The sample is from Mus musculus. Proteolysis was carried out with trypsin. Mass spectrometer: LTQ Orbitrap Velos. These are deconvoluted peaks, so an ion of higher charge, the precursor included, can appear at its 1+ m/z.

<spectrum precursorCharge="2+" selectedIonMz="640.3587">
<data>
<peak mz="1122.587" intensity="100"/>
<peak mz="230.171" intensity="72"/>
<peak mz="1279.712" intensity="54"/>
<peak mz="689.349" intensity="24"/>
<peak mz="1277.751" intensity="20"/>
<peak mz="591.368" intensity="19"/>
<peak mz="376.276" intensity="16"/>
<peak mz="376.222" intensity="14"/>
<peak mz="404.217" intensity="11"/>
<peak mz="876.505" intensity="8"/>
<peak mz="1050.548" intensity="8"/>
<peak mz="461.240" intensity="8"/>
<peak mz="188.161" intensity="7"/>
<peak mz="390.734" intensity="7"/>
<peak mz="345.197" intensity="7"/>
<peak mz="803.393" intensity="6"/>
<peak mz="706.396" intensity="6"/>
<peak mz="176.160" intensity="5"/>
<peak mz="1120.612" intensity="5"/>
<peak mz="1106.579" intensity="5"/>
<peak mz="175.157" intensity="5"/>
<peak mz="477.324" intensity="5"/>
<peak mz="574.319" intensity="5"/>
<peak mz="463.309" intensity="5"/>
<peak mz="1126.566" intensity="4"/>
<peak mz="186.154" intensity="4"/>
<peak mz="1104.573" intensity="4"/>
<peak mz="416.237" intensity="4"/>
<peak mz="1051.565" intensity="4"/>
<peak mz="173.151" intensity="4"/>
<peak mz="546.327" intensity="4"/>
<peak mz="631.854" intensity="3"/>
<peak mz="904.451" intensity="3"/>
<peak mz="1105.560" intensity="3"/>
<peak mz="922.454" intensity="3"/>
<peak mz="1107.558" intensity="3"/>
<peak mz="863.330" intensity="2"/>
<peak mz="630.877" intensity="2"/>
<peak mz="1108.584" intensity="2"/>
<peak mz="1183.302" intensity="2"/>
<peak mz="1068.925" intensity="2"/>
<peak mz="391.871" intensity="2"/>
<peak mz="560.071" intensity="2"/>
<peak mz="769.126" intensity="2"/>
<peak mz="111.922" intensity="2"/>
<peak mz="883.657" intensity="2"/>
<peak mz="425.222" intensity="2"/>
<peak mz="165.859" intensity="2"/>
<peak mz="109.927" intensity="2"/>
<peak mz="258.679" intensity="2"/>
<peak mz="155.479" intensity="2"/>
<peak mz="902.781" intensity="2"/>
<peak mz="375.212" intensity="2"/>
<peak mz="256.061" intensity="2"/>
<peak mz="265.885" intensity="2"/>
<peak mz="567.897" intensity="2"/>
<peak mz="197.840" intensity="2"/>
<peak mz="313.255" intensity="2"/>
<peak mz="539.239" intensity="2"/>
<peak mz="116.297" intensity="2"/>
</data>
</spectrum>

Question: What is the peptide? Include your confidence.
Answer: [TMT6plex]-C[Propionamide]GLDNTK[TMT6plex] [99%]

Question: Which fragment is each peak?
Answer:
- 230.171: cleaved tag
- 376.222: a(1)
- 376.276: y(1)
- 404.217: b(1)
- 461.240: b(2)
- 477.324: y(2)
- 546.327: a(3)
- 574.319: b(3)
- 591.368: y(3)
- 689.349: b(4)
- 706.396: y(4)
- 803.393: b(5)
- 876.505: y(6)
- 1279.712: parent

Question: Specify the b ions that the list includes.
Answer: b1, b2, b3, b4 and b5.

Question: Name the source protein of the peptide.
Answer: Cytoskeleton-associated protein 5 (Ckap5, A2AGT5), residues 1946 to 1952.

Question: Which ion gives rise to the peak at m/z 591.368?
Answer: Peak at m/z 591.368, assigned y(3): the last 3 residues (NTK), charge 1+.

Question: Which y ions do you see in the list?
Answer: y1, y2, y3, y4 and y6.